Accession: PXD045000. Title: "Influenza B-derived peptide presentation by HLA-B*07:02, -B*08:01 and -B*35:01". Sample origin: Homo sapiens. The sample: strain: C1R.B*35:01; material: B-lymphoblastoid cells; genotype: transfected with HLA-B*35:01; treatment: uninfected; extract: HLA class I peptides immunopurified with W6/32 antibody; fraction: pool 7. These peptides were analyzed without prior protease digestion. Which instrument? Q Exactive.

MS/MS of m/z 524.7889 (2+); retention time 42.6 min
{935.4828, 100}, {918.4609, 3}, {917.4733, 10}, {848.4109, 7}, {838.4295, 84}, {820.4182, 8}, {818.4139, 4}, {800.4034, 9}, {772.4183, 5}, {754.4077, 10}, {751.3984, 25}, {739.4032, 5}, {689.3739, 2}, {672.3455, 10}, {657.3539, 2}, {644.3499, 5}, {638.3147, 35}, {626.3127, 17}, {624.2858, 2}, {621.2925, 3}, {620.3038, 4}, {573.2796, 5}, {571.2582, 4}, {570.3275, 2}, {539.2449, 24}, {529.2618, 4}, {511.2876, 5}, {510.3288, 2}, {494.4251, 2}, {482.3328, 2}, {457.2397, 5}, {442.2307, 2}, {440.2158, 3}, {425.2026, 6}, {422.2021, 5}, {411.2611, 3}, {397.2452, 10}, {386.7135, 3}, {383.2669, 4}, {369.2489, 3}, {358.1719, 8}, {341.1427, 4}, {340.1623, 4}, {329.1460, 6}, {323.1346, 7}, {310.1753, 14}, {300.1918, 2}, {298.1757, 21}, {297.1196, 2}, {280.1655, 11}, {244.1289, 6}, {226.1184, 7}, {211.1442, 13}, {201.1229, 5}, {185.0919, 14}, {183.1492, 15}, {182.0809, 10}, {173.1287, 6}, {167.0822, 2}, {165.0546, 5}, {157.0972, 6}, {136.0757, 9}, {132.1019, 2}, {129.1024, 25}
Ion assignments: 182.0809 y1 | 310.1753 y2 | 425.2026 y3 | 539.2449 y4 | 638.3147 y5 | 751.3984 y6 | 838.4295 y7 | 935.4828 y8 | 211.1442 b2 | 298.1757 b3 | 411.2611 b4 | 510.3288 b5 | 739.4032 b7 | 620.3038 y5-H2O | 621.2925 y5-NH3 | 820.4182 y7-H2O | 917.4733 y8-H2O | 918.4609 y8-NH3 | 280.1655 b3-H2O | 183.1492 a2 | 383.2669 a4 | 482.3328 a5 | 157.0972 internal PS-CO | 167.0822 internal PS-H2O | 173.1287 internal SI-CO | 185.0919 internal PS | 201.1229 internal SI | 244.1289 internal DK | 300.1918 internal SIV | 329.1460 internal VND | 358.1719 internal NDK | 397.2452 internal PSIV | 442.2307 internal IVND | 457.2397 internal VNDK | 511.2876 internal PSIVN | 626.3127 internal PSIVND | 136.0757 imm. Y
First choice: LPSIVNDKY
P(correct): 99%
Could also be: nothing close
Formula: C48H77N11O15 | Explained intensity: 78% | Cleavages seen: 8 of 8 | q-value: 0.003 | Protein match: Pumilio homolog 3 (PUM3, Q15397) | Position in protein: 429-437 | Organism: Homo sapiens | Order not fixed by the main ion series: none